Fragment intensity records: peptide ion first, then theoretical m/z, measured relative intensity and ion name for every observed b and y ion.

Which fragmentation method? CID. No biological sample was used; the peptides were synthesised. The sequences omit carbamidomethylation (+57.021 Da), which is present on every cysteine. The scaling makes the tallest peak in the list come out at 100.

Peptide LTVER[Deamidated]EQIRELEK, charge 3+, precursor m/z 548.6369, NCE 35
BEGIN PEAKS
215.139 12 b2
443.250 2 b4
458.267 2 y7++
522.788 10 y8++
601.330 13 y9++
628.336 1 b10++
665.852 24 y10++
715.386 100 y11++
749.399 6 b12++
765.910 20 y12++
END PEAKS

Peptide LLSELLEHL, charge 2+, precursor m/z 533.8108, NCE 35
BEGIN PEAKS
227.175 26 b2
269.161 5 y2
312.689 1 y5++
314.207 4 b3
398.203 12 y3
420.727 3 y7++
443.250 5 b4
468.263 35 b8++
477.269 11 y8++
511.287 43 y4
556.334 9 b5
624.372 11 y5
669.418 7 b6
753.414 8 y6
798.461 3 b7
840.446 100 y7
935.520 6 b8
953.530 3 y8
END PEAKS

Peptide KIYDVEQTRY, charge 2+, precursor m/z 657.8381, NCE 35
BEGIN PEAKS
242.186 11 b2
310.176 2 b5++
338.182 5 y2
398.203 15 y6++
405.250 14 b3
439.230 10 y3
455.717 3 y7++
489.251 1 b8++
520.277 29 b4
537.249 2 y8++
567.289 59 y4
593.791 26 y9++
619.345 16 b5
696.331 41 y5
748.388 7 b6
795.400 51 y6
876.446 3 b7
910.427 30 y7
977.494 3 b8
1073.490 100 y8
1186.574 37 y9
END PEAKS

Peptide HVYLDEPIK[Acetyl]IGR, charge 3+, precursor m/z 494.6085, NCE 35
BEGIN PEAKS
175.119 2 y1
200.603 2 b3++
232.140 16 y2
257.145 1 b4++
258.169 8 y4++
314.711 4 y5++
345.224 33 y3
363.237 100 y6++
379.179 13 b6++
400.198 2 b3
427.758 26 y7++
484.248 24 b8++
485.272 14 y8++
513.282 7 b4
515.330 39 y4
569.301 47 b9++
623.346 2 y10++
625.843 26 b10++
628.414 25 y5
654.353 8 b11++
672.880 1 y11++
725.467 21 y6
757.352 57 b6
854.509 2 y7
967.488 4 b8
END PEAKS

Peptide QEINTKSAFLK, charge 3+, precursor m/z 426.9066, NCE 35
BEGIN PEAKS
130.602 4 y2++
147.113 5 y1
258.108 3 b2
260.197 3 y2
283.171 6 y5++
347.218 9 y6++
397.742 57 y7++
401.209 13 b7++
407.265 13 y3
454.764 96 y8++
478.302 9 y4
510.261 1 b9++
511.306 100 y9++
565.334 47 y5
566.803 19 b10++
575.827 10 y10++
END PEAKS

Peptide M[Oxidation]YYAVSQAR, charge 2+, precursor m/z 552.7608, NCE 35
BEGIN PEAKS
175.119 3 y1
246.156 9 y2
311.106 48 b2
374.215 13 y3
461.247 97 y4
474.169 67 b3
479.243 1 y8++
545.206 24 b4
560.315 48 y5
631.352 96 y6
644.275 48 b5
731.307 6 b6
794.416 100 y7
859.365 6 b7
930.403 5 b8
957.479 6 y8
END PEAKS

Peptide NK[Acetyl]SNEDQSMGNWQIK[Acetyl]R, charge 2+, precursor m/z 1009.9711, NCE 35
BEGIN PEAKS
285.156 4 b2
345.224 21 y2
372.188 4 b3
458.309 28 y3
538.719 1 b9++
581.295 1 y9++
586.367 42 y4
615.273 15 b5
645.325 1 y10++
702.838 1 y11++
730.300 15 b6
772.446 41 y5
824.381 7 y13++
858.359 21 b7
867.897 8 y14++
886.489 14 y6
922.915 1 b15++
943.511 100 y7
945.391 17 b8
952.950 15 y15++
1074.551 39 y8
1076.431 20 b9
1133.453 7 b10
1161.583 58 y9
1247.496 16 b11
1289.642 32 y10
1404.669 31 y11
1433.575 20 b12
1533.711 8 y12
1561.634 15 b13
1647.754 13 y13
1674.718 15 b14
1734.786 24 y14
1844.823 14 b15
END PEAKS

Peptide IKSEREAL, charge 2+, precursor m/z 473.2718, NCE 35
BEGIN PEAKS
242.186 13 b2
329.218 2 b3
372.206 1 b6++
407.725 15 b7++
416.730 38 y7++
458.261 1 b4
488.283 4 y4
614.362 1 b5
617.325 5 y5
704.357 100 y6
743.405 1 b6
814.442 2 b7
832.452 2 y7
END PEAKS

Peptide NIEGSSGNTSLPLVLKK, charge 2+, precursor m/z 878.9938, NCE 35
BEGIN PEAKS
275.208 4 y2
357.177 7 b3
388.292 19 y3
414.198 4 b4
487.360 20 y4
501.230 4 b5
556.856 3 y10++
585.366 3 y11++
588.262 4 b6
600.444 4 y5
628.882 6 y12++
645.284 4 b7
672.398 7 y13++
697.497 100 y6
700.909 54 y14++
759.327 4 b8
765.430 84 y15++
805.941 7 b16++
810.581 19 y7
821.972 11 y16++
860.374 24 b9
897.613 20 y8
947.406 6 b10
998.661 24 y9
1060.491 13 b11
1112.704 14 y10
1157.543 3 b12
1169.725 30 y11
1256.757 29 y12
1270.627 4 b13
1343.789 11 y13
1369.696 11 b14
1400.811 31 y14
1482.780 7 b15
1529.853 14 y15
1610.875 3 b16
END PEAKS

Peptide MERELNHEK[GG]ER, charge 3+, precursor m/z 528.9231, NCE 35
BEGIN PEAKS
175.119 11 y1
261.090 2 b2
304.162 11 y2
330.163 2 b5++
387.184 3 b6++
406.704 50 y5++
417.191 5 b3
455.714 59 b7++
463.726 20 y6++
520.268 100 y7++
546.234 92 b4
584.789 5 y8++
641.304 27 b9++
659.318 8 b5
662.839 14 y9++
675.342 78 y4
705.825 24 b10++
727.361 18 y10++
773.361 38 b6
812.401 10 y5
910.420 4 b7
926.444 2 y6
END PEAKS